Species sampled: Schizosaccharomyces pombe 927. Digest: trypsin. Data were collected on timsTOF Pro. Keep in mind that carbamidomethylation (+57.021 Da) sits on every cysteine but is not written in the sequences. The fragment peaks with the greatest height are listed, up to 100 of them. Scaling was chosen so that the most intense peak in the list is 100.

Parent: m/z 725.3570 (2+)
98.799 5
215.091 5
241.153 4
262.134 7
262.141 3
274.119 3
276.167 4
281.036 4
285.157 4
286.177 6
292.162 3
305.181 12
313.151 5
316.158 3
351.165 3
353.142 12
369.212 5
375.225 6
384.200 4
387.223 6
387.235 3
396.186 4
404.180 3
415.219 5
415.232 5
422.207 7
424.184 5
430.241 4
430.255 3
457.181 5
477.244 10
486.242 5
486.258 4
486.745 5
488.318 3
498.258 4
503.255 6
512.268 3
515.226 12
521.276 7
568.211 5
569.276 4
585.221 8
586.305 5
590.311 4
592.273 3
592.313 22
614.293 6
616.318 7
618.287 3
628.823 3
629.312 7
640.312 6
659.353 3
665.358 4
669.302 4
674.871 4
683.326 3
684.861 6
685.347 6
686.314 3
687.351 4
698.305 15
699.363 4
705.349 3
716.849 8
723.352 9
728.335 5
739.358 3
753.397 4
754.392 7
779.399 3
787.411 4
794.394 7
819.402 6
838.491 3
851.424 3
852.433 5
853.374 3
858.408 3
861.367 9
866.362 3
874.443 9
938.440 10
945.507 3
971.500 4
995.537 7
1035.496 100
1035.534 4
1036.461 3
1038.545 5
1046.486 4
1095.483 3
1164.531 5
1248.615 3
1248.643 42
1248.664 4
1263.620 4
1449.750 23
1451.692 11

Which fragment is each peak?
y3 +GM[+15.9949]K at 351.165; y4 +A at 422.207; y5 +V at 521.276; y6 +A at 592.313; y7 +M at 723.352; y8 +A at 794.394; y9 +G at 851.424; y10 +S at 938.440; y11 +P at 1035.496; y12 +E at 1164.531; y13 +V at 1263.620; b3 +SVV at 286.177; b4 +E at 415.219; b5 +P at 512.268; b9 at 858.408; y7-CH4SO at 659.353; y9-CH4SO at 787.411; y10-CH4SO at 874.443; y11-CH4SO at 971.500; a4 at 387.223; precursor-NH3++ at 716.849; int(PSGA) at 313.151; int(PSGAMA) at 515.226

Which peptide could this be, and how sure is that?
1. SVVEPSGAMAVAGM[+15.9949]K: high, 99%

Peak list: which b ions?
b3, b4, b5 and b9.

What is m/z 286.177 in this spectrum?
m/z 286.177 corresponds to b3, i.e. the first 3 residues (SVV), charge 1+.

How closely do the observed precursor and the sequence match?
m/z calculated: 725.3574. Resulting error: -0.6 ppm.

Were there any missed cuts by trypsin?
No missed cleavages.